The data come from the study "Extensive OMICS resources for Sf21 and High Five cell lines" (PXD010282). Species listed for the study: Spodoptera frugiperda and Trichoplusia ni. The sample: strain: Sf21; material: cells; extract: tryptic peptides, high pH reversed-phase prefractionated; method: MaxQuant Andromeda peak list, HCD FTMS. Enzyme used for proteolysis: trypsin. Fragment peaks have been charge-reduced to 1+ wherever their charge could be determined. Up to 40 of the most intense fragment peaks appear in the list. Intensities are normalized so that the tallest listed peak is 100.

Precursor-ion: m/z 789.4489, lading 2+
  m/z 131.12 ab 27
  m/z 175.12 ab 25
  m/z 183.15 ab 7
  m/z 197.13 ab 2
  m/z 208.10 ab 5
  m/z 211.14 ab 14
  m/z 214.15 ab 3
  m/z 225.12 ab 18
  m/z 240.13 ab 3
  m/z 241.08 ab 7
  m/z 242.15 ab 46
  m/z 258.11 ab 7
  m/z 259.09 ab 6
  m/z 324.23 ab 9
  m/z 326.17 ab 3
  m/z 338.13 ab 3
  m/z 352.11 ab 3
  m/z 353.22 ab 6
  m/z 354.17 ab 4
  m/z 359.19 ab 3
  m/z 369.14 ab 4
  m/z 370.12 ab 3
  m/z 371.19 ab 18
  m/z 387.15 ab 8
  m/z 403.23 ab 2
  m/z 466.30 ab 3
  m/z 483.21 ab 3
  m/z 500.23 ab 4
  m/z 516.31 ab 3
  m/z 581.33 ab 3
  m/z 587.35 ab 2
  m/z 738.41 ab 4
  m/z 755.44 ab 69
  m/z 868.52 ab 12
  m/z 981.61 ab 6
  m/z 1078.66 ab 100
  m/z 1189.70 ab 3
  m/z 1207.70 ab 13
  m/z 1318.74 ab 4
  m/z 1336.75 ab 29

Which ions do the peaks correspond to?
y1+: 175.12
y3+: 403.23
y4+: 516.31
y5+: 587.35
y7+: 755.44
y8+: 868.52
y9+: 981.61
y10+: 1078.66
y11+: 1207.70
y12+: 1336.75
b2+: 242.15
b3+: 371.19
b4+: 500.23
y7-NH3+: 738.41
y11-H2O+: 1189.70
y12-H2O+: 1318.74
b2-NH3+: 225.12
b3-NH3+: 354.17
b4-NH3+: 483.21
a2+: 214.15
int PL-CO: 183.15
int PL: 211.14
int PAA: 240.13
int EE-H2O: 241.08
int QE: 258.11
int EE: 259.09
int PLL: 324.23
int LPAA: 353.22
int QEE-H2O: 369.14
int QEE: 387.15
int PAALI: 466.30
int PAALID: 581.33

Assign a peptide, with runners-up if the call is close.
#1 LQEEPLLPAALIDR (99%)

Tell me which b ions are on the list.
b2, b3 and b4.